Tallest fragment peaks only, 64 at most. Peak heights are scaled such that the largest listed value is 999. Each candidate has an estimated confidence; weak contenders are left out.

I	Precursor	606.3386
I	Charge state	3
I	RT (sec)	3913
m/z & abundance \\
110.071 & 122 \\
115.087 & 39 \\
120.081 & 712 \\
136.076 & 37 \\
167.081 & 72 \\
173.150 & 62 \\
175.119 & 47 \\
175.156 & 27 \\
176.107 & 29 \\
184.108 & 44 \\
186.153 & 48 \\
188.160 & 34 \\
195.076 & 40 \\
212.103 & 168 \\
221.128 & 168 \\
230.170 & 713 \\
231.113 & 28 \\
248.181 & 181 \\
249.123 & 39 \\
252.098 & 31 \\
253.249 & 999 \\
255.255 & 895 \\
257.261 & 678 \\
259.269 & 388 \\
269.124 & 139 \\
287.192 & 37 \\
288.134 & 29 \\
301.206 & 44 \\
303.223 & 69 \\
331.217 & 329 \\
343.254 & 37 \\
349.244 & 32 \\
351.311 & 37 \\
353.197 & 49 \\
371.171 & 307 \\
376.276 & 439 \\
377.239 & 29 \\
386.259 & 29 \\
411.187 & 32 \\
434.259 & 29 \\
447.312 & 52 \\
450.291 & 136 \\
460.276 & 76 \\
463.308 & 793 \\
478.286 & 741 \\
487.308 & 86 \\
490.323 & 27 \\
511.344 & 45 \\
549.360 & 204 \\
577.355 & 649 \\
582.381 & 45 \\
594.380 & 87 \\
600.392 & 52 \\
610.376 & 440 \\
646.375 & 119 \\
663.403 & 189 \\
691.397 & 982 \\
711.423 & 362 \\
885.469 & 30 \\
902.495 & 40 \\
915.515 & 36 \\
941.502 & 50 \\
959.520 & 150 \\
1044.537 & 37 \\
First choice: (tmt)-TFVNPNGFTFSK(tmt)
Reliability: confident, 99%
Also possible: nothing close
Modified residues: a TMT 6/10/11-plex tag on the N-terminus and a TMT 6/10/11-plex tag on K12
Elemental formula: C80[13C]8H131N17[15N]2O22
Calculated monoisotopic mass: 1815.9925 Da
Precursor mass error: +0.8 ppm
Explained intensity: 61%
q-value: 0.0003
Source protein: Proteasome subunit beta (KIW84_035184, A0A9D5B5E5)
Residues: 234-245
Species: Pisum sativum
Observed mass: 1815.994 Da
Order not shown by the fragments: P5-N6
Marked peaks: y(1) (376.28); y(2) (463.31); y(3) (610.38); y(4) (711.42); y(6) (915.52); b(1) (331.22); b(2) (478.29); b(3) (577.36); b(4) (691.40); b(6) (902.50); b(7) (959.52); b(2)-H2O (460.28); b(6)-NH3 (885.47); b(7)-H2O (941.50); a(1) (303.22); a(2) (450.29); a(3) (549.36); a(4) (663.40); NP-CO internal (184.11); NP internal (212.10); FT-CO internal (221.13); FT-H2O internal (231.11); FT internal (249.12); PNG internal (269.12); imm. F (120.08); tag ion (230.17)

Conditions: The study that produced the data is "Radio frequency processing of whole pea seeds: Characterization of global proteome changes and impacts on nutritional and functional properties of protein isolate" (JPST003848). The biological source of the sample is Lathyrus oleraceus subsp. oleraceus. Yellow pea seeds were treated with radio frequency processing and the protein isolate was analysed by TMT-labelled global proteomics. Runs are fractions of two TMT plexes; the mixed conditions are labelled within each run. Conditions of this sample: material: seed protein isolate. The protease used was trypsin. What were the spectra measured on? Q Exactive.